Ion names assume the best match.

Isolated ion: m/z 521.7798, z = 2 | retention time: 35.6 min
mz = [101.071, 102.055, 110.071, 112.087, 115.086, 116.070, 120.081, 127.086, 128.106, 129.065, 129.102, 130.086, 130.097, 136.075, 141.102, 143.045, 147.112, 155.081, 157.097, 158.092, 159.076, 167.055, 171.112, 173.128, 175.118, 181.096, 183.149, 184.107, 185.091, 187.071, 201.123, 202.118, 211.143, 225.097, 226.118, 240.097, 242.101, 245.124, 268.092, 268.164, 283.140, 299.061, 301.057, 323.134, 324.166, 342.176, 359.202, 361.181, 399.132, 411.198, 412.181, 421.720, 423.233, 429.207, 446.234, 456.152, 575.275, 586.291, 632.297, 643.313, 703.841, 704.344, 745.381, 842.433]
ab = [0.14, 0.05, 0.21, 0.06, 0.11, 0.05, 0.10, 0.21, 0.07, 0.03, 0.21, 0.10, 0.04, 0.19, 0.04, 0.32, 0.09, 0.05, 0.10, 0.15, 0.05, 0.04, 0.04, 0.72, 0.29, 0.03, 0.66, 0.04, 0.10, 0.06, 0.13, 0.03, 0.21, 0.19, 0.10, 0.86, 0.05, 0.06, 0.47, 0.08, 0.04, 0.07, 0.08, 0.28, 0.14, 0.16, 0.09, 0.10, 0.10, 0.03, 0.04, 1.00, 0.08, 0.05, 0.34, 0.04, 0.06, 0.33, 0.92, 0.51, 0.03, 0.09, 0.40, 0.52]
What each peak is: [(102.055, "imm. E"), (112.087, "imm. R-NH3"), (157.097, "int(SP-CO)"), (158.092, "y1-NH3"), (159.076, "int(GE-CO)"), (171.112, "int(LG)"), (173.128, "a2"), (175.118, "y1"), (183.149, "int(PL-CO)"), (185.091, "int(SP)"), (187.071, "int(GE)"), (201.123, "b2"), (211.143, "int(PL)"), (245.124, "y2-NH3"), (268.164, "int(PLG)"), (342.176, "y3-NH3"), (359.202, "y3"), (421.720, "y8^2"), (429.207, "y4-NH3"), (446.234, "y4"), (575.275, "y5"), (632.297, "y6"), (745.381, "y7"), (842.433, "y8")]
Call: TVPLGESPSR
Confidence: almost certain, 99%
Runners-up: nothing close
Modified residues: none
Intensity explained: 52%
Backbone bonds with an ion: 7 of 9
Precursor neutral mass: 1041.545 Da
Order taken from the database: T1-V2, P8-S9

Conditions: Sample organism: Brugia malayi. The sample: material: microfilariae; time: microfilariae; treatment: PNGase F deglycosylation in 18O water; extract: total tryptic peptides (no enrichment). The protease here was trypsin. The spectra come from Q Exactive, and fragmentation was by HCD.